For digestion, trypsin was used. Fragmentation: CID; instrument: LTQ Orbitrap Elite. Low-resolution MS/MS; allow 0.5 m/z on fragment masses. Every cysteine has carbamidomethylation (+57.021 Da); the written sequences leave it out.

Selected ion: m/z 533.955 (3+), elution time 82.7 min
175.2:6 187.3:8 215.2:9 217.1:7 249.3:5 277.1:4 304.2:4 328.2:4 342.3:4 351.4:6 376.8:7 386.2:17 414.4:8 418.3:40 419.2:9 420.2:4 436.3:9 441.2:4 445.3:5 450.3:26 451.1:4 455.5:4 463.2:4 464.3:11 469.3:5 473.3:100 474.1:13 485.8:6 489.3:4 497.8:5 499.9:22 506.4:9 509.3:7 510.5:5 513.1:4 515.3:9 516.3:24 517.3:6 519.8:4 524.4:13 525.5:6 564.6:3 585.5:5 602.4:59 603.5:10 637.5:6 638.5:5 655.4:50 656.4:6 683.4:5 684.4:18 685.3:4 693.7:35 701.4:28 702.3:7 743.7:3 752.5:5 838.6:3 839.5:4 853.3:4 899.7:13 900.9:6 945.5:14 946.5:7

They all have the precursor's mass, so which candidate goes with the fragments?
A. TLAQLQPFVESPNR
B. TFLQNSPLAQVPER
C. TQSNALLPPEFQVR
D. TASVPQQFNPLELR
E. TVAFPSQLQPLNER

Best fit: A

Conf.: 0.99
Fragment matches: 175.2 is y(1), 386.2 is y(3), 473.3 is y(4), 602.4 is y(5), 701.4 is y(6), 945.5 is y(8), 693.7 is y(12)++, 215.2 is b(2), 414.4 is b(4), 655.4 is b(6), 752.5 is b(7), 376.8 is b(7)++, 450.3 is b(8)++, 499.9 is b(9)++, 683.4 is y(6)-H2O, 464.3 is y(8)-H2O++, 509.3 is b(5)-H2O, 637.5 is b(6)-H2O, 187.3 is a(2), 684.4 is y(6)-NH3 or y(12)-H2O++, 603.5 is y(5) iso1, 702.3 is y(6) iso1, 946.5 is y(8) iso1